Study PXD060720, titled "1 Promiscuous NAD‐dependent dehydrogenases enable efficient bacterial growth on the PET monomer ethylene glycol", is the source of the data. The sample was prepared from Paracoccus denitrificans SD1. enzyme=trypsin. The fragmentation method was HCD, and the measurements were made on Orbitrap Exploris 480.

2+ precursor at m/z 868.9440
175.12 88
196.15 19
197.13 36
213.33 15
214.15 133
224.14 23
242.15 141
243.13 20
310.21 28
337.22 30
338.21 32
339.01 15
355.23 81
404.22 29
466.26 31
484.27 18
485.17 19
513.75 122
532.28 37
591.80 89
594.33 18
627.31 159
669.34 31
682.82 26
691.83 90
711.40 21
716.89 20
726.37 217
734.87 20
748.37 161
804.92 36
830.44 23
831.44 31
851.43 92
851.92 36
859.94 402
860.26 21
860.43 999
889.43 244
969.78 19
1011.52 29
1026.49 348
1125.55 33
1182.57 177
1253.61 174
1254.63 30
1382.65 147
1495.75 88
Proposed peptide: QLLEAGVHYGHQTQR (99%)
Elemental formula: C75H117N25O23 | Mass error: -1.1 ppm | Cleavages seen: 13 of 14 | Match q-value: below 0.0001 | Protein match: Small ribosomal subunit protein uS2 (rpsB, A1B8E9) | Protein positions: 12-26 | Taxon: Paracoccus denitrificans | Measured neutral mass: 1735.873 Da | Residues the ladder does not order: T13-Q14
Fragment annotation:
175.12 88 y1
196.15 19 unassigned
197.13 36 unassigned
213.33 15 unassigned
214.15 133 a2
224.14 23 b2-H2O
242.15 141 b2
243.13 20 int. LE
310.21 28 unassigned
337.22 30 b3-H2O
338.21 32 b3-NH3
339.01 15 unassigned
355.23 81 b3
404.22 29 y3
466.26 31 b4-H2O
484.27 18 b4
485.17 19 unassigned
513.75 122 y8(2+)
532.28 37 y4
591.80 89 y10(2+)
594.33 18 b6-H2O
627.31 159 y11(2+)
669.34 31 y5
682.82 26 y12-H2O(2+)
691.83 90 y12(2+)
711.40 21 b7
716.89 20 unassigned
726.37 217 y6
734.87 20 unassigned
748.37 161 y13(2+)
804.92 36 y14(2+)
830.44 23 b8-H2O
831.44 31 b8-NH3
851.43 92 unassigned
851.92 36 unassigned
859.94 402 parent-H2O(2+)
860.26 21 unassigned
860.43 999 parent-NH3(2+)
889.43 244 y7
969.78 19 unassigned
1011.52 29 b9
1026.49 348 y8
1125.55 33 y9
1182.57 177 y10
1253.61 174 y11
1254.63 30 unassigned
1382.65 147 y12
1495.75 88 y13